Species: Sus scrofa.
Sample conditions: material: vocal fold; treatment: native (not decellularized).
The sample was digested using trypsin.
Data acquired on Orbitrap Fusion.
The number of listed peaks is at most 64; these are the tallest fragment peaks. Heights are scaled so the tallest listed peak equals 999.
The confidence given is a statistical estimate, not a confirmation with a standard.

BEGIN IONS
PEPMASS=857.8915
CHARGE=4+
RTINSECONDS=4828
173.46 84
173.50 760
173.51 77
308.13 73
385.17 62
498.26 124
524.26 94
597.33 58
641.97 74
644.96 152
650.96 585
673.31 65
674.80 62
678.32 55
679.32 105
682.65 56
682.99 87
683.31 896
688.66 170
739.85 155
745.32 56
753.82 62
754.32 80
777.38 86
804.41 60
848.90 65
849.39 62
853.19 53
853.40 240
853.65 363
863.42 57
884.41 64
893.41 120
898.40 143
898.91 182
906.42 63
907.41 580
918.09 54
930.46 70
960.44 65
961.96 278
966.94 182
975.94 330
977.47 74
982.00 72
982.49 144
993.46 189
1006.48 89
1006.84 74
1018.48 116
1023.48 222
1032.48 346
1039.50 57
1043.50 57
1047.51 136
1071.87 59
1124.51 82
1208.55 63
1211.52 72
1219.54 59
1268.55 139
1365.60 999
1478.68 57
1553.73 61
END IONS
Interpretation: ESEKQNYLSEHC[+58.0055]PPLHLPGSMSEVQELC[+58.0055]K - 0.99
Modifications: carboxymethylation on C12 and carboxymethylation on C28
Formula: C145H226N38O52S3
Calculated monoisotopic mass: 3427.5370 Da
Share of listed intensity explained: 61%
Backbone bonds with an ion: 15 of 28
Neutral mass: 3427.537 Da
Matched peaks:
308.13 → y2
650.96 → b16³⁺
673.31 → b11²⁺
674.80 → y12-NH3²⁺
678.32 → y5
683.31 → y12²⁺
688.66 → b17³⁺
739.85 → y13²⁺
753.82 → b12²⁺
754.32 → b12²⁺+i
777.38 → y6
898.40 → b15-H2O²⁺
898.91 → b15-H2O²⁺+i
906.42 → y7
907.41 → b15²⁺
960.44 → b25³⁺
961.96 → y17²⁺
966.94 → b16-H2O²⁺
975.94 → b16²⁺
993.46 → y8
1023.48 → b17-H2O²⁺
1032.48 → b17²⁺
1124.51 → y9
1208.55 → b10
1211.52 → y10
1268.55 → y11
1365.60 → y12
1478.68 → y13